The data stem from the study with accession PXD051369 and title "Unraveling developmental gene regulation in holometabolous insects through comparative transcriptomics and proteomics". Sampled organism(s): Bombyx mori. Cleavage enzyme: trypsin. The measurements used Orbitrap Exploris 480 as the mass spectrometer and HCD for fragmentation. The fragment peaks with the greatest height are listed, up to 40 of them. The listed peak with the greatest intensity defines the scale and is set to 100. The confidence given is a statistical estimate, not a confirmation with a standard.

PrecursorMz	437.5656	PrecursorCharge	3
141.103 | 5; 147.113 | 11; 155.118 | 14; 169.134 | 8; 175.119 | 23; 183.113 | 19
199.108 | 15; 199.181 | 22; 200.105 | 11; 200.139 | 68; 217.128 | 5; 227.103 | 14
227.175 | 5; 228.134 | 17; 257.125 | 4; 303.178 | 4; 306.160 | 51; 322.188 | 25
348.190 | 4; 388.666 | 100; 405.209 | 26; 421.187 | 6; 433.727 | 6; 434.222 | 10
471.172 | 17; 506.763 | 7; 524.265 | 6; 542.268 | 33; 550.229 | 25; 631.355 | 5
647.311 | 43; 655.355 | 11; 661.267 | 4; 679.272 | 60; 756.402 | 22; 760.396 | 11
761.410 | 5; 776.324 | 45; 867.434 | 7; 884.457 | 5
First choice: NLAGAQTIHGGGSK
Confidence in the match: 0.99
Close rivals: none
Mods: none | Calculated mass: 1309.6739 Da | Precursor mass error: +0.8 ppm | Bonds covered: 9 of 13 | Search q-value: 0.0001 | Source protein: Choline/carnitine acyltransferase domain-containing protein (A0A8R2ASD8) | Protein positions: 387-400 | Measured neutral mass: 1309.675 Da | Order not shown by the fragments: N1-L2, G4-A5, G11-S13
Fragment assignments: 147.113 y1, 200.105 internal-AGA, 200.139 a2, 228.134 b2, 257.125 internal-GAQ, 348.190 y4, 405.209 y5, 433.727 y9-H2O++, 434.222 y9-NH3++, 506.763 y11++, 542.268 y6, 655.355 y7, 756.402 y8, 867.434 y9-NH3, 884.457 y9
Further peaks fit a co-eluting peptide: VPEEDMR (2+), giving 175.119 y1, 306.160 y2, 421.187 y3, 550.229 y4, 679.272 y5, 776.324 y6